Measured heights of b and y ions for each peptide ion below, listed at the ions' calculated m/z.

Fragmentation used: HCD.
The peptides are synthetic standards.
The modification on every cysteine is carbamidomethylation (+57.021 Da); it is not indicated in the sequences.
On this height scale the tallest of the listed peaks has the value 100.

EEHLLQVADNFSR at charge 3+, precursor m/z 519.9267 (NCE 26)
175.1190 ... 4 (y1+)
262.1510 ... 7 (y2+)
319.6483 ... 5 (y5++)
355.1668 ... 8 (y6++)
375.6927 ... 31 (b6++)
404.7010 ... 8 (y7++)
409.2194 ... 21 (y3+)
425.2269 ... 13 (b7++)
509.2354 ... 12 (b4+)
518.2589 ... 3 (b9++)
523.2623 ... 44 (y4+)
622.3195 ... 22 (b5+)
638.2892 ... 100 (y5+)
709.3264 ... 98 (y6+)
750.3781 ... 64 (b6+)
808.3948 ... 28 (y7+)
849.4465 ... 26 (b7+)
920.4836 ... 4 (b8+)

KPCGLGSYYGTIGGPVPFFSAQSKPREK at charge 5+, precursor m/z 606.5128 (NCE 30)
147.1128 ... 1 (y1+)
226.1550 ... 5 (b2+)
265.1583 ... 1 (y4++)
307.1600 ... 1 (b6++)
344.1928 ... 1 (y9+++)
350.6760 ... 1 (b7++)
393.2156 ... 1 (y10+++)
432.2076 ... 2 (b8++)
436.7511 ... 1 (y7++)
443.2071 ... 1 (b4+)
472.2696 ... 2 (y8++)
474.5894 ... 52 (y12+++)
513.7393 ... 2 (b9++)
515.7856 ... 6 (y9++)
529.3093 ... 10 (y4+)
539.9631 ... 2 (y14+++)
542.2501 ... 2 (b10++)
556.2912 ... 2 (b5+)
558.9703 ... 1 (y15+++)
577.9774 ... 1 (y16+++)
589.3198 ... 23 (y10++)
592.7739 ... 3 (b11++)
613.3126 ... 3 (b6+)
615.6721 ... 3 (y17+++)
649.3159 ... 1 (b12++)
662.8541 ... 16 (y11++)
677.8267 ... 2 (b13++)
700.3447 ... 9 (b7+)
706.3373 ... 4 (b14++)
711.3804 ... 100 (y12++)
722.7162 ... 1 (y20+++)
744.4363 ... 3 (y6+)
754.8638 ... 1 (b15++)
760.9146 ... 2 (y13++)
809.4410 ... 6 (y14++)
837.9517 ... 5 (y15++)
863.4080 ... 14 (b8+)
866.4625 ... 16 (y16++)
872.4948 ... 2 (y7+)
923.0045 ... 1 (y17++)
943.5320 ... 1 (y8+)
1002.0391 ... 1 (y19++)
1026.4713 ... 3 (b9+)
1030.5640 ... 2 (y9+)
1083.4928 ... 1 (b10+)
1177.6324 ... 2 (y10+)
1184.5405 ... 2 (b11+)
1186.5726 ... 1 (b23++)
1297.6245 ... 1 (b12+)
1411.6675 ... 1 (b14+)
1421.7535 ... 2 (y12+)

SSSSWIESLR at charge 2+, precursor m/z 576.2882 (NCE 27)
175.0713 ... 24 (b2+)
175.1190 ... 19 (y1+)
262.1034 ... 2 (b3+)
288.2030 ... 2 (y2+)
349.1354 ... 3 (b4+)
375.2350 ... 14 (y3+)
402.2242 ... 8 (y6++)
445.7402 ... 2 (y7++)
504.2776 ... 100 (y4+)
532.7722 ... 2 (y9++)
535.2147 ... 5 (b5+)
617.3617 ... 71 (y5+)
648.2988 ... 1 (b6+)
803.4410 ... 40 (y6+)
890.4730 ... 28 (y7+)
977.5051 ... 28 (y8+)

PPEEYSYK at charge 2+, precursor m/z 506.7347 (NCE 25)
147.1128 ... 22 (y1+)
195.1128 ... 3 (b2+)
310.1761 ... 8 (y2+)
324.1554 ... 3 (b3+)
397.2082 ... 3 (y3+)
453.1980 ... 8 (b4+)
458.2083 ... 100 (y7++)
560.2715 ... 5 (y4+)
616.2613 ... 4 (b5+)
689.3141 ... 4 (y5+)
703.2933 ... 9 (b6+)
818.3567 ... 9 (y6+)
866.3567 ... 10 (b7+)
915.4094 ... 62 (y7+)

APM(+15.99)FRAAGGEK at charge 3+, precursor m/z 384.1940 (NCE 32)
147.1128 ... 100 (y1+)
169.0972 ... 13 (b2+)
276.1554 ... 7 (y2+)
310.1547 ... 5 (b5++)
316.1326 ... 1 (b3+)
333.1768 ... 14 (y3+)
344.6905 ... 7 (y7++)
345.6732 ... 9 (b6++)
390.1983 ... 26 (y4+)
418.2247 ... 93 (y8++)
461.2354 ... 12 (y5+)
491.7424 ... 94 (y9++)
532.2725 ... 20 (y6+)
540.2687 ... 51 (y10++)
619.3021 ... 3 (b5+)
688.3737 ... 5 (y7+)
690.3392 ... 14 (b6+)
835.4421 ... 13 (y8+)
875.4193 ... 2 (b9+)
982.4775 ... 3 (y9+)

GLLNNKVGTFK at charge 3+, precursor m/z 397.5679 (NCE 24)
147.1128 ... 2 (y1+)
171.1128 ... 10 (b2+)
198.1181 ... 1 (y3++)
226.6288 ... 1 (y4++)
276.1630 ... 1 (y5++)
284.1969 ... 1 (b3+)
294.1812 ... 2 (y2+)
320.6925 ... 1 (b6++)
340.2105 ... 1 (y6++)
395.2289 ... 1 (y3+)
397.2320 ... 5 (y7++)
398.2398 ... 1 (b4+)
449.2613 ... 1 (b9++)
452.2504 ... 8 (y4+)
454.2534 ... 26 (y8++)
510.7955 ... 100 (y9++)
512.2827 ... 1 (b5+)
551.3188 ... 5 (y5+)
567.3375 ... 1 (y10++)
640.3777 ... 1 (b6+)
679.4138 ... 2 (y6+)
739.4461 ... 1 (b7+)
793.4567 ... 3 (y7+)
907.4996 ... 1 (y8+)

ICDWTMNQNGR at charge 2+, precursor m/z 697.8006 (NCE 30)
175.1190 ... 33 (y1+)
274.1220 ... 33 (b2+)
346.1833 ... 11 (y3+)
389.1489 ... 43 (b3+)
474.2419 ... 6 (y4+)
588.2849 ... 42 (y5+)
641.2586 ... 7 (y10++)
719.3253 ... 56 (y6+)
820.3730 ... 91 (y7+)
1006.4523 ... 58 (y8+)
1121.4792 ... 100 (y9+)
1281.5099 ... 9 (y10+)